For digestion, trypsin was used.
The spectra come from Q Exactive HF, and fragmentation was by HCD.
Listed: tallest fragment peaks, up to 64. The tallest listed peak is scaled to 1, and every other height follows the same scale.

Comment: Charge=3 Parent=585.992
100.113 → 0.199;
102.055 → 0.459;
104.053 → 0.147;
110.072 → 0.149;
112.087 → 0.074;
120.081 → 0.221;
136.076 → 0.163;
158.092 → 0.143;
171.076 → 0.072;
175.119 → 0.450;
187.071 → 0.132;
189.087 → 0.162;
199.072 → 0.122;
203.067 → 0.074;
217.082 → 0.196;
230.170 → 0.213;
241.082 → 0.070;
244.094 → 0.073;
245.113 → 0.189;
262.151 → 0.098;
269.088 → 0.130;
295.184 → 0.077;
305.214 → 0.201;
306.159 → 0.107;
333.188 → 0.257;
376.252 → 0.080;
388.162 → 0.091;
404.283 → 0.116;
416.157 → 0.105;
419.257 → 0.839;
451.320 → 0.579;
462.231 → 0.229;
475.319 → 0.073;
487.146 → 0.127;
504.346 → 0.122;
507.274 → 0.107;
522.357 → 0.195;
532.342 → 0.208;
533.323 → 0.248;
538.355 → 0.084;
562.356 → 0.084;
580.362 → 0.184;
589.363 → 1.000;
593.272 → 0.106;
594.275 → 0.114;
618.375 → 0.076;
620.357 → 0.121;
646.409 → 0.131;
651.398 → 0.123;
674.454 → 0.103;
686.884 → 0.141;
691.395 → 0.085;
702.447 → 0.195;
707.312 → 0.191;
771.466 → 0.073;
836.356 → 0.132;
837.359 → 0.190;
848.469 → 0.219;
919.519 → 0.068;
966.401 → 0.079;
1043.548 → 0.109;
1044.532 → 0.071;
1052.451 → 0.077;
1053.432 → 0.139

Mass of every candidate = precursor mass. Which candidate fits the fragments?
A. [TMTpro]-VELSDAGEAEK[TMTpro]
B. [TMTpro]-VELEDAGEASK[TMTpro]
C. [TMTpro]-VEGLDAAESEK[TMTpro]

It's A: [TMTpro]-VELSDAGEAEK[TMTpro]. b and y ions matched to peaks: 7 for A, 5 for B and 4 for C.

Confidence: 0.99
Annotated peaks:
mz,ion
102.055,imm E
305.214,whole tag
404.283,b1
451.320,y1
533.323,b2
562.356,y2-H2O
580.362,y2
646.409,b3
651.398,y3
848.469,b5
Likely co-fragmented peptide: [TMTpro]-NLGLSEENMEASR, 3+, precursor 585.29. Ions: y1 175.119, y2 262.151, y3 333.188, y4 462.231, b2 532.342, b3 589.363, y5 593.272, b4 702.447, y6 707.312, y7 836.356